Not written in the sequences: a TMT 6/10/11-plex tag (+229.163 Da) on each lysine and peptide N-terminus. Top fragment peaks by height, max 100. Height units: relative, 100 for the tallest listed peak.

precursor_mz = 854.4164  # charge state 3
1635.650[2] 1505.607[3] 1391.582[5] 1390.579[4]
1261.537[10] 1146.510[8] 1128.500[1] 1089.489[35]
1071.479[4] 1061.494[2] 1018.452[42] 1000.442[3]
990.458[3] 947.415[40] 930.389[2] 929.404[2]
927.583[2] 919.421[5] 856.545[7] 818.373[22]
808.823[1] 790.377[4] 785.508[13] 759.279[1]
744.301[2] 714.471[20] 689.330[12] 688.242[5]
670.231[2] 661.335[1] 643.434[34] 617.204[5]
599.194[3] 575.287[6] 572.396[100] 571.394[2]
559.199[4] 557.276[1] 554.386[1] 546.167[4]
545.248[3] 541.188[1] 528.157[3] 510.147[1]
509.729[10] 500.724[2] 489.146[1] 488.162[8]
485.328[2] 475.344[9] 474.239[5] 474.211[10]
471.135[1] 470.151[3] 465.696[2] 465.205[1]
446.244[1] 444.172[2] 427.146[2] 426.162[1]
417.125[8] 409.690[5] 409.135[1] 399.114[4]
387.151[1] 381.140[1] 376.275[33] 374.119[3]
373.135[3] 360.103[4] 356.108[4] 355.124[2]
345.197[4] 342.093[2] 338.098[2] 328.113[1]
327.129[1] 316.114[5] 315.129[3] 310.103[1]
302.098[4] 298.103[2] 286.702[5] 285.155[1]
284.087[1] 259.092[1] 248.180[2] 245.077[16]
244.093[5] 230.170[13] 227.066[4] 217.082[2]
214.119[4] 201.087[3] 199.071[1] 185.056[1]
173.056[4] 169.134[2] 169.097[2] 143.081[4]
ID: DETNEEAAGDEDEAAAAAPVK (near certain, 99%)
Molecular formula: C100[13C]8H171N25[15N]2O44; Calculated mass: 2560.2182 Da; Mass error: +3.6 ppm; Intensity explained: 84%; Species: Drosophila melanogaster; Measured neutral mass: 2560.227 Da; Order not shown by the fragments: none
Peak labels: 376.28 [y1+] | 475.34 [y2+] | 572.40 [y3+] | 286.70 [y3++] | 643.43 [y4+] | 714.47 [y5+] | 785.51 [y6+] | 856.55 [y7+] | 927.58 [y8+] | 345.20 [b1+] | 474.24 [b2+] | 575.29 [b3+] | 689.33 [b4+] | 818.37 [b5+] | 947.42 [b6+] | 1018.45 [b7+] | 1089.49 [b8+] | 1146.51 [b9+] | 1261.54 [b10+] | 1390.58 [b11+] | 1505.61 [b12+] | 554.39 [y3-H2O+] | 557.28 [b3-H2O+] | 929.40 [b6-H2O+] | 930.39 [b6-NH3+] | 1000.44 [b7-H2O+] | 1071.48 [b8-H2O+] | 1128.50 [b9-H2O+] | 446.24 [a2+] | 661.34 [a4+] | 790.38 [a5+] | 919.42 [a6+] | 990.46 [a7+] | 1061.49 [a8+] | 143.08 [int AA] | 169.10 [int AP] | 173.06 [int GD] | 201.09 [int EA] | 214.12 [int AAA] | 217.08 [int DE-CO] | 227.07 [int DE-H2O] | 244.09 [int NE] | 245.08 [int DE] | 259.09 [int EE] | 284.09 [int GDE-H2O] | 285.16 [int AAAA] | 298.10 [int DEA-H2O] | 302.10 [int GDE] | 315.13 [int AAGD] | 316.11 [int DEA] | 342.09 [int DED-H2O] | 355.12 [int NEE-H2O] | 356.11 [int EDE-H2O] | 360.10 [int DED] | 373.14 [int NEE] | 374.12 [int EDE] | 387.15 [int DEAA] | 417.13 [int GDED] | 444.17 [int NEEA] | 489.15 [int DEDE] | 230.17 [intact tag] | 1391.58 [b11+ M+1]

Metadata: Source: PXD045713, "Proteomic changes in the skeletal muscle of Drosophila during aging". In terms of species, the sample is from Drosophila melanogaster. Conditions of this sample: run type: fraction series; strain: w1118; material: thorax (skeletal muscle), male; mixed conditions: age 1 week and 8 weeks; fraction: 12. The protein sample was treated with trypsin for digestion. Run on Orbitrap Fusion, fragmented with HCD.